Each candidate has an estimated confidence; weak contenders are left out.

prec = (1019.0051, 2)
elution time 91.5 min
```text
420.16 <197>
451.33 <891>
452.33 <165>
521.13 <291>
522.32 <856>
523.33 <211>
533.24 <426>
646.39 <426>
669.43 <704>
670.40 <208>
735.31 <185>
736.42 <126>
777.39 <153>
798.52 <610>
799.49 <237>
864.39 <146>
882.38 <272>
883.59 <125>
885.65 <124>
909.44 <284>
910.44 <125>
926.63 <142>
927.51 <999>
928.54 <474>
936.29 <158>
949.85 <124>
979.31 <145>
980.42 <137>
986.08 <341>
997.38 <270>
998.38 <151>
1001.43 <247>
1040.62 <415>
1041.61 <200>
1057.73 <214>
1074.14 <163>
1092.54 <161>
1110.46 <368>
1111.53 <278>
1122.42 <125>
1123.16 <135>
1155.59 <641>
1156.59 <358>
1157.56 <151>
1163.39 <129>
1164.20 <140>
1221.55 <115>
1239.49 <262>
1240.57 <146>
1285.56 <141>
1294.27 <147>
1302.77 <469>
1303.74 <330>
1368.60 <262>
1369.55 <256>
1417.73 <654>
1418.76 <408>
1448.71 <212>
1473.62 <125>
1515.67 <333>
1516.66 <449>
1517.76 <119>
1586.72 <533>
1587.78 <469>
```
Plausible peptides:
* LYDDIDFDIEEFAK[TMTpro] (confidence 99%)
Modified residues: a TMTpro tag on K14 | Formula: C88[13C]7H138N16[15N]2O31 | Theoretical neutral mass: 2035.9951 Da | Precursor error: +0.3 ppm | Matched intensity: 71% | Backbone bonds with an ion: 9 of 13 | Source protein: Cytosolic non-specific dipeptidase (CNDP2, Q96KP4) | Measured neutral mass: 2035.996 Da | Order not shown by the fragments: L1-I5
Ion assignments: {"y5": 927.51, "y1": 451.33, "y2": 522.32, "y3": 669.43, "y9": 1417.73, "y7": 1155.59, "y4": 798.52, "b13": 1586.72, "y5 M+1": 928.54, "b13 M+1": 1587.78, "y8": 1302.77, "y6": 1040.62, "y9 M+1": 1418.76, "b9": 1110.46, "y7 M+1": 1156.59, "b12": 1515.67, "y8 M+1": 1303.74, "y5-H2O": 909.44, "b9 M+1": 1111.53, "b7": 882.38, "b8": 997.38, "b11": 1368.60, "b10": 1239.49, "b11 M+1": 1369.55, "y4 M+1": 799.49, "y2 M+1": 523.33, "y3 M+1": 670.40, "y6 M+1": 1041.61, "b6": 735.31, "y1 M+1": 452.33, "b9-H2O": 1092.54, "b8 M+1": 998.38, "b7-H2O": 864.39, "b10 M+1": 1240.57, "b8-H2O": 979.31, "b10-H2O": 1221.55}

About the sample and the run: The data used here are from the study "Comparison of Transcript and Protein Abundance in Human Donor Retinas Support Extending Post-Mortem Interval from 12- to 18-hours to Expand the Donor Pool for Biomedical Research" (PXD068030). Organism: Homo sapiens. Recorded for this sample: material: retina (macular punch inferior to fovea); mixed in multiplex: post-mortem interval 12 h and 18 h, 7 donors; fraction: high pH fraction 20% acetonitrile. Protease: trypsin. Instrument: Orbitrap Eclipse, CID. The fragment scans are low resolution (about ±0.5 m/z).